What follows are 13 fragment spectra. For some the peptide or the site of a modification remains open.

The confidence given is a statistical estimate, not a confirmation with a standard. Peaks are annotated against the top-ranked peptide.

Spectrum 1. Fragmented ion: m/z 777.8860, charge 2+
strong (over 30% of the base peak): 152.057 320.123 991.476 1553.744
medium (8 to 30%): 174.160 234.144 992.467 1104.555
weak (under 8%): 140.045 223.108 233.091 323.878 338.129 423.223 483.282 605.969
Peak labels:
y2	234.14
y9	991.48
y10	1104.56
b3	338.13
b2-H2O	233.09
b3-H2O	320.12
a2	223.11
Peptide: YSSLLSEDNAQISK
Probability correct: 0.90
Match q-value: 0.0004

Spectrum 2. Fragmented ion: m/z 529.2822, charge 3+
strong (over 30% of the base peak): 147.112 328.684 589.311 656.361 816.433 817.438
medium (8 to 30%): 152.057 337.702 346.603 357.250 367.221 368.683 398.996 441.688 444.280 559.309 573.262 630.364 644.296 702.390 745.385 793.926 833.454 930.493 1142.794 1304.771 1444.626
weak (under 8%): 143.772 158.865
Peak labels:
y1	147.11
y3	357.25
y4	444.28
y5	559.31
y6	656.36
y6++	328.68
b5	589.31
b6	702.39
b7	816.43
Peptide: AVRFDLNNPDSPIK
Probability correct: 0.99
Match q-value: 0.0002

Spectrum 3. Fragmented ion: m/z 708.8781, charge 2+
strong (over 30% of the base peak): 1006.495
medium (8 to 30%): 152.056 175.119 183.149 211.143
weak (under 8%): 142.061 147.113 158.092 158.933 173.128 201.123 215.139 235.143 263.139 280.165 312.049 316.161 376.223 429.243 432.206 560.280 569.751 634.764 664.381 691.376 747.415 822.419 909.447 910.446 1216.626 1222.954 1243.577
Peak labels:
y1	175.12
y6	822.42
y7	909.45
y8	1006.50
y10	1216.63
b2	201.12
y1-NH3	158.09
b3-H2O	280.17
a2	173.13
PL-CO internal	183.15
PL internal	211.14
y7 isotope	910.45
Peptide: VTPLPSENQLYR
Probability correct: 0.90
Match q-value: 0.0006

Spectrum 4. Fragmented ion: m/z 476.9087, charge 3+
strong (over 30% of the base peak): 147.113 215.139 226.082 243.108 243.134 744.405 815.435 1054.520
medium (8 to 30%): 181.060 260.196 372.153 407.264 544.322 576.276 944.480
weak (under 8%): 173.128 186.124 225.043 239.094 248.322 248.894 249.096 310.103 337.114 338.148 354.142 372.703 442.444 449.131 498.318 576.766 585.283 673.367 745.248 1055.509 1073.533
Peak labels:
y1	147.11
y2	260.20
y3	407.26
y4	544.32
y5	673.37
y6	744.41
y6++	372.70
y7	815.44
y8	944.48
b2	243.13
y9-H2O	1054.52
y9-NH3	1055.51
y10-NH3++	585.28
a2	215.14
NQ internal	243.11
ENQ-H2O internal	354.14
ENQ internal	372.15
Peptide: LENQEAAEHFLK
Probability correct: 0.99
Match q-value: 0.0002

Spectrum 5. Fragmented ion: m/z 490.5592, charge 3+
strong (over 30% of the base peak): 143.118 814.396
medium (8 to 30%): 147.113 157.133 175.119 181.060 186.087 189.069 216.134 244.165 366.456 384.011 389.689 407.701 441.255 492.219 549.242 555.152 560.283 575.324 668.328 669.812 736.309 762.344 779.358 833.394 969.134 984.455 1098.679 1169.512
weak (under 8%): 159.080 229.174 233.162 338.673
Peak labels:
y1	147.11
y7++	492.22
y8++	549.24
y11++	669.81
b2	189.07
Peptide: MGIANYNNEC[Carbamidomethyl]RK
Probability correct: 0.90
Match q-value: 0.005

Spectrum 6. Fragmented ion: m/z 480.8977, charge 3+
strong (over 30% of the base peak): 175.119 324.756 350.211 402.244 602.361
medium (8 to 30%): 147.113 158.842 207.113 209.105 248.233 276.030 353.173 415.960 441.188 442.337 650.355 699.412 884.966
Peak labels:
y1	175.12
y3	402.24
y5	602.36
y6	699.41
y6++	350.21
a2	207.11
Peptide: FSDSSMSPSLLNR
Probability correct: 0.90
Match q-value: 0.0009

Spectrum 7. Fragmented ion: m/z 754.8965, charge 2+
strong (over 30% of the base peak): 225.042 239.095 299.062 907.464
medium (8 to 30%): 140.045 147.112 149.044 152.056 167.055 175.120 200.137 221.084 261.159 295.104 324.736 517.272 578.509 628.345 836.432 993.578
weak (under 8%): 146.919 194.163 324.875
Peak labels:
y1	175.12
y7	836.43
y8	907.46
b2	261.16
Peptide: FLNNLAEFQSAVR
Probability correct: 0.90
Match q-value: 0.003

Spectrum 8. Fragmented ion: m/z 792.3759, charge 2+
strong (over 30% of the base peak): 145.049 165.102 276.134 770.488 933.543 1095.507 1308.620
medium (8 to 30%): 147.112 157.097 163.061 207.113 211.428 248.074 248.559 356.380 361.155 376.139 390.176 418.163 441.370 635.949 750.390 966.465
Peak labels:
y6	750.39
y8	966.47
y9	1095.51
y11	1308.62
b2	276.13
b3	390.18
Peptide: FQNVETDQNSVFR
Probability correct: 0.90
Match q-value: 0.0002

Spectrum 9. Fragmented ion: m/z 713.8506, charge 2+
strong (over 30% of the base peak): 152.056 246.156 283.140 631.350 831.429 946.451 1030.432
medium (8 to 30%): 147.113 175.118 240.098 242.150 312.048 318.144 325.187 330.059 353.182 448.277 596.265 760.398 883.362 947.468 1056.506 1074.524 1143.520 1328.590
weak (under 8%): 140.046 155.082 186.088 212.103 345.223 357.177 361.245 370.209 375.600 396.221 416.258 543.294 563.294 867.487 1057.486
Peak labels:
y1	175.12
y2	246.16
y3	345.22
y4	416.26
y6	631.35
y7	760.40
y8	831.43
y9	946.45
y10	1074.52
b2	240.10
b3	353.18
b5	596.27
y10-H2O	1056.51
y10-NH3	1057.49
a2	212.10
a3	325.19
QL internal	242.15
LQD internal	357.18
QLQ internal	370.21
Peptide: [Gln->pyro-Glu]-QQLQDAENTAVAR
Probability correct: 0.99
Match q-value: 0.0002

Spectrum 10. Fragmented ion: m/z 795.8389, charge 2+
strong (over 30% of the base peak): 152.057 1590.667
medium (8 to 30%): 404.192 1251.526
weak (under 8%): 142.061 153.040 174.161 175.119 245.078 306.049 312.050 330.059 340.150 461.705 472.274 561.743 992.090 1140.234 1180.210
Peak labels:
y1	175.12
y6++	404.19
y7++	461.71
y9++	561.74
y10	1251.53
b3	340.15
p	1590.67
Peptide: [Gln->pyro-Glu]-QLDEAEDEMSRER
Probability correct: 0.90
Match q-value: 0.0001

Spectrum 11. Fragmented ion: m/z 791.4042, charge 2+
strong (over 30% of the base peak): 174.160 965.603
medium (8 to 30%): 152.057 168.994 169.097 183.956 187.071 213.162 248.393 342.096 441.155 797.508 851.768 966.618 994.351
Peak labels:
y7	797.51
y9	965.60
b2	187.07
Peptide: GEEDDAPAPVLLLDK
Probability correct: 0.60

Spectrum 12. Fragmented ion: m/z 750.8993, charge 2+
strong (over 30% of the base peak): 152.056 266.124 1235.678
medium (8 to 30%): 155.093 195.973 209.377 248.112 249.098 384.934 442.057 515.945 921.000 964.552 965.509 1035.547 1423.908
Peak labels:
y9	1035.55
y11	1235.68
b2	266.12
b2-H2O	248.11
b2-NH3	249.10
Peptide: HQSLAGTQIINYR
Probability correct: 0.60

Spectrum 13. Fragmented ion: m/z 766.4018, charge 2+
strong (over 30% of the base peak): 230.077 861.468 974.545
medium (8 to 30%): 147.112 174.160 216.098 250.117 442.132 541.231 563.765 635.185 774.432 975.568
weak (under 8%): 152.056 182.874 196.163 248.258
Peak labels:
y1	147.11
y8	774.43
y9	861.47
y10	974.55
b2	230.08
b5-NH3	541.23
SQ internal	216.10
Peptide: NDSQLISADSAGIIK
Probability correct: 0.90
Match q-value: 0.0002

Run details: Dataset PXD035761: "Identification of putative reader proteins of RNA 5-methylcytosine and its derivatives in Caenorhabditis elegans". This sample is of Caenorhabditis elegans origin. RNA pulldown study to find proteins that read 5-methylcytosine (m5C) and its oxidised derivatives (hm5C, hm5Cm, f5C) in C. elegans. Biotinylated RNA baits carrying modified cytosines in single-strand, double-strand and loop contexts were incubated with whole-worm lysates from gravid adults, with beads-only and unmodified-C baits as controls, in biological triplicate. Digest: trypsin. Spectra from Q Exactive. Fragments with a clear isotope pattern were recalculated as singly charged ions.